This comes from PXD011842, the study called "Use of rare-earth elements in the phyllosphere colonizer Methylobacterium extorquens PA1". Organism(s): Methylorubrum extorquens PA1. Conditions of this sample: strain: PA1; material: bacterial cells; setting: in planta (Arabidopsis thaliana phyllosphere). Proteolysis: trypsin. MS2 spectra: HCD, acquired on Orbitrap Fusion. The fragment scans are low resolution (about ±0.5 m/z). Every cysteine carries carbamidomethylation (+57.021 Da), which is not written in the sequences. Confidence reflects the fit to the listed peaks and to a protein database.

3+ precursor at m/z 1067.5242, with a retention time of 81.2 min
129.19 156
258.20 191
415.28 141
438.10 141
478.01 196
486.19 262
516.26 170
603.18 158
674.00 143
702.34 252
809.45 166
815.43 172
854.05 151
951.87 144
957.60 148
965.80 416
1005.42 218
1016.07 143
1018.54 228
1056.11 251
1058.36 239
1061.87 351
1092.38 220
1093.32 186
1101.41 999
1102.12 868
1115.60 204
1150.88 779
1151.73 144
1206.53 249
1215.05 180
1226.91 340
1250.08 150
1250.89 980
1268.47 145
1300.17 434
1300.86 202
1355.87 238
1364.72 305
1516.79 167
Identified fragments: 1058.36 y9, 1115.60 y10, 965.80 y18 2+, 1101.41 y21 2+, 1150.88 y22 2+, 1215.05 y23 2+, 258.20 b3, 603.18 b6, 702.34 b7, 129.19 y1-H2O, 1061.87 prec-H2O 3+
Ranked matches:
- VASSEEVAQVGTISANGDKEIGEMIAHAMQK (90%)
Molecular formula: C133H222N38O49S2
Calculated mass: 3199.5489 Da
Error: +0.6 ppm
Order taken from the database: V1-S3, S4-E6, G11-I13, S14-I21, E23-K31